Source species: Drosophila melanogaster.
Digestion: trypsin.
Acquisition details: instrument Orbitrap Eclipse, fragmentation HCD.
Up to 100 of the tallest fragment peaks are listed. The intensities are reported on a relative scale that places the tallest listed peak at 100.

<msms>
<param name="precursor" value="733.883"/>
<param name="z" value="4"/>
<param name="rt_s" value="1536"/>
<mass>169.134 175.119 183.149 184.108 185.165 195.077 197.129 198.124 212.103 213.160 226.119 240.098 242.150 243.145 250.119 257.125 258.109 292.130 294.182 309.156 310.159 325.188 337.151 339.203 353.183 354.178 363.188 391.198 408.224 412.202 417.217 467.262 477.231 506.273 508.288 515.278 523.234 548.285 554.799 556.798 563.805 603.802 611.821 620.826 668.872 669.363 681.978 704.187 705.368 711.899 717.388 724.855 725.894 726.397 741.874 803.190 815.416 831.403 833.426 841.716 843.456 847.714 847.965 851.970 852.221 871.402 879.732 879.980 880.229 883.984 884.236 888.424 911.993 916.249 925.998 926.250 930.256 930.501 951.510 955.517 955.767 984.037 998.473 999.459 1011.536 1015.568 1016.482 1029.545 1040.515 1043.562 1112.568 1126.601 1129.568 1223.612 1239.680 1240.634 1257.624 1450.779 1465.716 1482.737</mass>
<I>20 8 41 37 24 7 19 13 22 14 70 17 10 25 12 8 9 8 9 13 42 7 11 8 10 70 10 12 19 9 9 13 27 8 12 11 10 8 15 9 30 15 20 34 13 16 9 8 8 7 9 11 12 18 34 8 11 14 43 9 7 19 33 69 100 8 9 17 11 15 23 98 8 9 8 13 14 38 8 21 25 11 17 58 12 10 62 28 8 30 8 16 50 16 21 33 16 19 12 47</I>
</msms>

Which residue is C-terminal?
Lysine (K).

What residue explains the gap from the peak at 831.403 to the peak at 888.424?
Peak-to-peak difference 57.021; matches glycine (G), residue mass 57.021.

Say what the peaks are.
363.188 is y3 +SEK; 477.231 is y4 +N; 831.403 is y5 +K(bio); 888.424 is y6 +G; 1016.482 is y7 +Q; 1129.568 is y8 +L; 1257.624 is y9 +Q; 1482.737 is y11 +PQ; 741.874 is y11(2+); 705.368 is y23(4+); 212.103 is b2 +NP; 309.156 is b3 +P; 408.224 is b4 +V; 1011.536 is b9; 506.273 is b9(2+); 556.798 is b10(2+) +T; 1240.634 is b11 +Q; 620.826 is b11(2+); 1450.779 is b13 +PI; 725.894 is b13(2+); 871.402 is y6-NH3; 998.473 is y7-H2O; 999.459 is y7-NH3; 1465.716 is y11-NH3; 195.077 is b2-NH3; 292.130 is b3-NH3; 391.198 is b4-NH3; 548.285 is b10-NH3(2+); 1223.612 is b11-NH3; 611.821 is b11-H2O(2+); 717.388 is b13-NH3(2+); 184.108 is a2; 294.182 is internal-PPV; 325.188 is internal-VPQ; 339.203 is internal-PQL; 354.178 is internal-PQQ; 467.262 is internal-IPQQ; 726.397 is b13(2+) M+1

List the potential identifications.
{"NPPVPQLHQTQPIPQQLQGK(bio)NSEK": "good"}